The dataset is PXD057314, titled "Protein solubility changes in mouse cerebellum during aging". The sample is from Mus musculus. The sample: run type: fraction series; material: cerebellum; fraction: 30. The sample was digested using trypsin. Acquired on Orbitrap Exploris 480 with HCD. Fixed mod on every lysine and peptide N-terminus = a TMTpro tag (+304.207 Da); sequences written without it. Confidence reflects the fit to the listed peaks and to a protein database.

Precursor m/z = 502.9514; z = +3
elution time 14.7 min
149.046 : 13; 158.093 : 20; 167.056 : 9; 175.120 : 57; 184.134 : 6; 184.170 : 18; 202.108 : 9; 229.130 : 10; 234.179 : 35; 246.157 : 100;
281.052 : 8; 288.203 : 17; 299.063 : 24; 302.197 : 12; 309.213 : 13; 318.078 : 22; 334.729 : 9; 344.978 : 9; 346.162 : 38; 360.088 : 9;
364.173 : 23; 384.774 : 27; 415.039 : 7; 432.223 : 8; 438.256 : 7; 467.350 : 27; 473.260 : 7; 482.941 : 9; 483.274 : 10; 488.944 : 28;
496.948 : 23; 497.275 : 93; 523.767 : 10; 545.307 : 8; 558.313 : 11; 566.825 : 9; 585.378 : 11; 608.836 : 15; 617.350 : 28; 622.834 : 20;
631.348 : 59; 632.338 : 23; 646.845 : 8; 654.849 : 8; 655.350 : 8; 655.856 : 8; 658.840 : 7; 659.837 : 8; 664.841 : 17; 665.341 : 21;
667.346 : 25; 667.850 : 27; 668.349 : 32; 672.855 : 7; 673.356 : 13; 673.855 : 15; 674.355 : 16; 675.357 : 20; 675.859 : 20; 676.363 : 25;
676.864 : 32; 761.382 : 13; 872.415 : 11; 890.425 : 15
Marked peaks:
246.16 → y2
497.28 → prec-NH3+++
631.35 → b8++
175.12 → y1
632.34 → y6
496.95 → prec-H2O+++
622.83 → b8-NH3++
158.09 → y1-NH3
890.43 → y8
761.38 → y7
309.21 → b2++
872.42 → y8-H2O
558.31 → b7-NH3++
229.13 → y2-NH3
523.77 → y9++
566.83 → b7++
432.22 → y4
545.31 → y5
473.26 → b5-NH3++
438.26 → b4++
Peptide: RREESLGEAR 0.99
PTMs: only the fixed ones
Molecular formula: C55[13C]7H108N20[15N]2O21
Precursor error: +5.9 ppm
Explained intensity: 41%
Bonds covered: 9 of 9
Neutral mass: 1505.832 Da
Order not fixed by the main ion series: none